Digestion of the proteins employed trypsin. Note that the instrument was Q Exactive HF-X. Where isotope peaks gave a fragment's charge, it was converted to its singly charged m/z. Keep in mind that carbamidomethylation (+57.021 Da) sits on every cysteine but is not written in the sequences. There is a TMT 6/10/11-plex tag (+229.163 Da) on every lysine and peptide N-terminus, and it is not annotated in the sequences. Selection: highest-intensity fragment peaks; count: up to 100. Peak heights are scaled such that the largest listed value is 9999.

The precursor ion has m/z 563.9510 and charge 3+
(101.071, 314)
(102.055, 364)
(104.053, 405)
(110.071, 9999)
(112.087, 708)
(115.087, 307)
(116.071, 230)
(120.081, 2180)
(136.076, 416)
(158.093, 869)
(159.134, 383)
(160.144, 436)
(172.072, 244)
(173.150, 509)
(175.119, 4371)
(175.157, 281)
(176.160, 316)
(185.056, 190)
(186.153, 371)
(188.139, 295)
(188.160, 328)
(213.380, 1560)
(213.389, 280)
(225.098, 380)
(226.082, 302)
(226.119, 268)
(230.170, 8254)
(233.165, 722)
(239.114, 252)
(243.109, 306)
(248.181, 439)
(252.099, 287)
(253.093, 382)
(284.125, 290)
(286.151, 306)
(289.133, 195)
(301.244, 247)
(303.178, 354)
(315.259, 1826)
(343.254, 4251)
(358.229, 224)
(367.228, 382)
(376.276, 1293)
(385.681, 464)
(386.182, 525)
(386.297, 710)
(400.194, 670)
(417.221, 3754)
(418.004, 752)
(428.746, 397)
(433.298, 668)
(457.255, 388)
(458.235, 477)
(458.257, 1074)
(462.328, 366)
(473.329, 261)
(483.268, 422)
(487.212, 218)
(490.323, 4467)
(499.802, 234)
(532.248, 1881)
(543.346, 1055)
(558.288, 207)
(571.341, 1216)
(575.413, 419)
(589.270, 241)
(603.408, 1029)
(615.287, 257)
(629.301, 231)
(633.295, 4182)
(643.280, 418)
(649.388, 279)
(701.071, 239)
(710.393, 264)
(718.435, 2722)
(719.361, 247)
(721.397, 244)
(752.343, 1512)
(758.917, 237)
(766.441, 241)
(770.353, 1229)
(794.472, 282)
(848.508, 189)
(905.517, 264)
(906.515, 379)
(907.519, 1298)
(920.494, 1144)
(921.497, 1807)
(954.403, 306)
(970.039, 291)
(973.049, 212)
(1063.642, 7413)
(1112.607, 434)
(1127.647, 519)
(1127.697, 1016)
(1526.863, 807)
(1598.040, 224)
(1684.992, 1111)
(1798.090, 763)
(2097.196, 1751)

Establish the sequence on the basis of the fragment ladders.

The precursor has m/z 563.9510 and charge 3+, which gives a neutral mass of 1688.831 Da.

y-ion ladder, read starting at the C-terminus, from H2O plus a proton (19.018):
y1 175.119: +156.101 = R
y2 303.178: +128.059 = Q
y3 417.221: +114.043 = N
y4 532.248: +115.027 = D
y5 633.295: +101.047 = T
y6 770.353: +137.058 = H
From the last y ion up to MH+: 919.49 = a gap of unknown composition

For the b series, read from the N-terminus and start from a proton (1.007):
b1 343.254: +342.247 = L/I with the terminal +229.16
b2 490.323: +147.069 = F
b3 603.408: +113.085 = L/I
b4 718.435: +115.027 = D
b6 920.494: +202.059 = a gap consistent with A + M, or D + S

Result: LFLD[202.059 Da]HTDNQR, incomplete where a mass is shown. L = Leu or Ile.

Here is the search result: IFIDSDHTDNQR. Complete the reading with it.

202.059 Da is SD, whose residues add up to 202.059.
The whole peptide comes to 1688.832 Da, against 1688.831 measured.

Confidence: 99%
Interpreted peaks: 175.119 y1 +R, 303.178 y2 +Q, 417.221 y3 +N, 532.248 y4 +D, 633.295 y5 +T, 770.353 y6 +H, 385.681 y6++, 343.254 b1 +I, 490.323 b2 +F, 603.408 b3 +I, 718.435 b4 +D, 920.494 b6 +SD, 158.093 y1-NH3, 286.151 y2-NH3, 400.194 y3-NH3, 615.287 y5-H2O, 752.343 y6-H2O, 954.403 y8-H2O, 315.259 a1, 462.328 a2, 575.413 a3, 225.098 DH-CO internal, 239.114 HT internal, 243.109 NQ internal, 253.093 DH internal, 101.071 imm Q, 110.071 imm H, 112.087 imm R-NH3, 120.081 imm F, 230.170 cleaved tag